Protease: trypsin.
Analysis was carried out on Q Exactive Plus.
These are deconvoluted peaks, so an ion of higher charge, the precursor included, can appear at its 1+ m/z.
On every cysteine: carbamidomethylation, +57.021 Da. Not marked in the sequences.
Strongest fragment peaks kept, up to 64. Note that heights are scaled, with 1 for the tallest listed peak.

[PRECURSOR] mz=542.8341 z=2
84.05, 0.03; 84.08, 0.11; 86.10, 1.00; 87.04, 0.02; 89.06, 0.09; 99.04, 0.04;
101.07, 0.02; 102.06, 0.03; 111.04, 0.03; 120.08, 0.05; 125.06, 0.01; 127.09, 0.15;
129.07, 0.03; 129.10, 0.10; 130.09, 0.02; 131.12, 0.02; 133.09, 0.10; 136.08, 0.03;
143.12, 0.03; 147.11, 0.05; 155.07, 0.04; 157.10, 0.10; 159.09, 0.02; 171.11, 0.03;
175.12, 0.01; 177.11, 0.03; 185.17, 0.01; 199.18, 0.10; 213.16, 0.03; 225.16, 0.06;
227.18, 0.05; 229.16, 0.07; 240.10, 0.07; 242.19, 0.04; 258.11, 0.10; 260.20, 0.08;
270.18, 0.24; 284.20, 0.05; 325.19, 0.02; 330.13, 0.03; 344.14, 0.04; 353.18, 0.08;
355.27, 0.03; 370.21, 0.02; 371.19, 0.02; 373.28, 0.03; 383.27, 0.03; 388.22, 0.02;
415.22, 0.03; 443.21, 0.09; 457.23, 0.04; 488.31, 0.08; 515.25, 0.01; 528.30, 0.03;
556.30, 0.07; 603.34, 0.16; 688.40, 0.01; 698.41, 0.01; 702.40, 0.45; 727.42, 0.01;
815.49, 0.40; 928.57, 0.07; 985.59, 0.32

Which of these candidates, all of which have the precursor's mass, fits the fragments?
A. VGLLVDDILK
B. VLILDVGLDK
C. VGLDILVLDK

The peptide is VGLLVDDILK (A). How many b and y ions match? 12 for A, 3 for B and 6 for C.

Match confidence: 99%
Assigned peaks: 86.10 -> imm L/I, 702.40 -> y6+, 815.49 -> y7+, 985.59 -> y9+, 270.18 -> b3+, 603.34 -> y5+, 84.08 -> imm K-NH3, 199.18 -> int. LL-CO, 157.10 -> b2+, 129.10 -> a2+, 443.21 -> int. LVDD, 260.20 -> y2+, 488.31 -> y4+, 928.57 -> y8+, 227.18 -> int. LL, 284.20 -> int. GLL, 147.11 -> y1+, 242.19 -> a3+, 344.14 -> int. DDI, 457.23 -> int. DDIL, 143.12 -> int. GL-CO, 373.28 -> y3+, 355.27 -> y3-H2O+, 171.11 -> int. GL, 330.13 -> int. VDD, 213.16 -> int. LV, 383.27 -> b4+, 130.09 -> y1-NH3+, 185.17 -> int. LV-CO